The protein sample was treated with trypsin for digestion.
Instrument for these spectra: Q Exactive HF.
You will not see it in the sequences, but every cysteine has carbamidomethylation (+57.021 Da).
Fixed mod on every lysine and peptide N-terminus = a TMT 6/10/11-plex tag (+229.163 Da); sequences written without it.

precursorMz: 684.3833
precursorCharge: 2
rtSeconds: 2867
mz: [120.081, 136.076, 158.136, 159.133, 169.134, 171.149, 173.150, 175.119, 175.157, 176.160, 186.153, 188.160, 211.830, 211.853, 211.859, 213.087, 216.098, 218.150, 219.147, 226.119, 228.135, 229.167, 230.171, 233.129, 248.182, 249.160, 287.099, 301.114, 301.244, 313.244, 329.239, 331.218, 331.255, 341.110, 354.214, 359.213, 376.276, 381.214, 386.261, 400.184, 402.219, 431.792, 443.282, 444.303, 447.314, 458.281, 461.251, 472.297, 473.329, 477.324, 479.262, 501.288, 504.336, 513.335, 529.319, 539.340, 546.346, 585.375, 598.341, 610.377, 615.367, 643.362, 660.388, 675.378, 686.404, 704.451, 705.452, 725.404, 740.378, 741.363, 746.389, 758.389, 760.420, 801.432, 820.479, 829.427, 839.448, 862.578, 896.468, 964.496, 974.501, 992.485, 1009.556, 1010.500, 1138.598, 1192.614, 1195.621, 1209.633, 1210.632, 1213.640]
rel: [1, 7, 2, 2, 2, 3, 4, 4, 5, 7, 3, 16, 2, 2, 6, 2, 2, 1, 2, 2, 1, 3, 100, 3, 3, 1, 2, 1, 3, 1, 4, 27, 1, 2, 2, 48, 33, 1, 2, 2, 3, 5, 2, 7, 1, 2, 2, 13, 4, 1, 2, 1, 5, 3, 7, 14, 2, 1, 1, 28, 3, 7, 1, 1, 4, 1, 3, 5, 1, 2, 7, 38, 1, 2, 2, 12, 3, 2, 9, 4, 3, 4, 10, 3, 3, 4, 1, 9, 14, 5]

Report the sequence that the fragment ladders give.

Precursor m/z 684.3833 at 2+ works out to 1366.752 Da neutral mass.

y series, reading in from the C-terminus, initial value water plus a proton (19.018):
y1 376.276: +357.258 = K(+229.16)
y2 539.340: +163.064 = Y
y3 610.377: +71.037 = A
y4 725.404: +115.027 = D
y5 839.448: +114.044 = N
y6 896.468: +57.020 = G
y7 1009.556: +113.088 = L/I
From the last y ion to the whole peptide (MH+): 358.20 = E with the terminal +229.16

b series | from N-terminus | start H+ (1.007):
b1 359.213: +358.206 = E with the terminal +229.16
b2 472.297: +113.084 = L/I
b3 529.319: +57.022 = G
b4 643.362: +114.043 = N
b5 758.389: +115.027 = D
b6 829.427: +71.038 = A
b7 992.485: +163.058 = Y
MH+ minus water minus the last b ion: 357.26 = K(+229.16)

The spectrum is assigned to ELGNDAYK, calculated mass 1366.750 Da. Note that the steps do not separate L from I.

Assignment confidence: very high
Identified fragments:
376.276	y(1) +K
539.340	y(2) +Y
610.377	y(3) +A
725.404	y(4) +D
839.448	y(5) +N
896.468	y(6) +G
1009.556	y(7) +L
359.213	b(1) +E
472.297	b(2) +L
529.319	b(3) +G
643.362	b(4) +N
758.389	b(5) +D
829.427	b(6) +A
992.485	b(7) +Y
740.378	b(5)-H2O
741.363	b(5)-NH3
331.218	a(1)
444.303	a(2)
615.367	a(4)
801.432	a(6)
964.496	a(7)
675.378	prec-H2O^2
287.099	internal-GND
301.114	internal-NDA
400.184	internal-LGND
136.076	immonium Y
230.171	tag ion